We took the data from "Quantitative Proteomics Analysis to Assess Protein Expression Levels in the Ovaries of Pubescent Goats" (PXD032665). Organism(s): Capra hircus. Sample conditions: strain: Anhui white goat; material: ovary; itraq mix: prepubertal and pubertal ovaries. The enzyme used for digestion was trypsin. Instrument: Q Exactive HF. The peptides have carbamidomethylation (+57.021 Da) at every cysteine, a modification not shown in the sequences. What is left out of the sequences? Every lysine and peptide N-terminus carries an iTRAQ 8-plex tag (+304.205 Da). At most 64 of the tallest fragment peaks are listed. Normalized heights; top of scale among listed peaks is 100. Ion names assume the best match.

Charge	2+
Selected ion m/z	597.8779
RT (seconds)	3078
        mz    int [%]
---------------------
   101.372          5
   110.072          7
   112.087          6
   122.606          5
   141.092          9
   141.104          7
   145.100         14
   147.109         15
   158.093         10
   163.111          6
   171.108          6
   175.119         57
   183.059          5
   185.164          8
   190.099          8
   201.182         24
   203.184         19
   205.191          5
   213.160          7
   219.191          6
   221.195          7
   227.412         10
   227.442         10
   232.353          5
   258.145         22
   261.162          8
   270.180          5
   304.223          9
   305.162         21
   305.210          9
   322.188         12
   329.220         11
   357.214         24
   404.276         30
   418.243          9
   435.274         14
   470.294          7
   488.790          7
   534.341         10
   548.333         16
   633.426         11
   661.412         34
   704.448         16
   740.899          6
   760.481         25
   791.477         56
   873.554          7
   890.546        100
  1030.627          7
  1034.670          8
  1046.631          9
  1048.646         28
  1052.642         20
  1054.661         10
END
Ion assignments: 112.09 -> immonium R-17 | 158.09 -> y1-17 | 175.12 -> y1 | 258.15 -> internal-SGL | 270.18 -> internal-GLV | 305.16 -> y2-17 | 305.21 -> intact tag | 322.19 -> y2 | 357.21 -> internal-SGLV | 404.28 -> b1 | 418.24 -> y3-17 | 435.27 -> y3 | 534.34 -> y4 | 548.33 -> b3 | 633.43 -> a4 | 661.41 -> b4 | 704.45 -> y6 | 760.48 -> b5 | 791.48 -> y7 | 873.55 -> b6
What it could be:
1. VSGLVLFR 0.99
Mods: only the fixed ones; Formula: C49[13C]7H95N14[15N]O13; Calculated mass: 1193.7439 Da; Precursor error: -2.2 ppm; Intensity explained: 49%; Bond coverage: 7 of 7; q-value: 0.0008